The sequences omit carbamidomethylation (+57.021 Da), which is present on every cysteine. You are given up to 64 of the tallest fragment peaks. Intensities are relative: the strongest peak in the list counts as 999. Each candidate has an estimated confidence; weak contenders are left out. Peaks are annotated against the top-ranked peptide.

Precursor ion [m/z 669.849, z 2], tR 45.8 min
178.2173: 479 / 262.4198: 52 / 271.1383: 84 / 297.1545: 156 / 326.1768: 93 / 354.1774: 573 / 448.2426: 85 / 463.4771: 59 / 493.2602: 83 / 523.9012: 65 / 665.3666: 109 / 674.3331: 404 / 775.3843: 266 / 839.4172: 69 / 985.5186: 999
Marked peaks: {"y4": 448.2426, "y6": 674.3331, "y7": 775.3843, "y9": 985.5186, "y9++": 493.2602, "b2": 354.1774, "b5": 665.3666, "a2": 326.1768}
First choice: [Gln->pyro-Glu]-QK[GG]PITPETAEK
Reliability: 0.90
PTMs: cyclisation to pyroglutamate on the N-terminus and a diglycine remnant of ubiquitin on K2 | Molecular formula: C58H95N15O21 | Calculated monoisotopic mass: 1337.6827 Da | Bond coverage: 4 of 10 | Protein: Cell division control protein 42 homolog (CDC42, P60953) | Position in protein: 134-144 | Neutral mass: 1337.683 Da

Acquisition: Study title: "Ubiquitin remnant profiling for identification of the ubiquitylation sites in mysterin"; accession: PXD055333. Species of origin: Homo sapiens. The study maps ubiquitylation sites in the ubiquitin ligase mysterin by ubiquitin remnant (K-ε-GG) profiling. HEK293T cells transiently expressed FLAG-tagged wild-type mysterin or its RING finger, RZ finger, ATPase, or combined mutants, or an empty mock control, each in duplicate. Sample conditions: strain: HEK293T; material: cells; genotype: mysterin ATPase mutant (K2426A/K2775A) overexpression; extract: K-ε-GG ubiquitin remnant peptide enrichment. The protease used was trypsin. MS instrument: Orbitrap Fusion Lumos | fragmentation: HCD.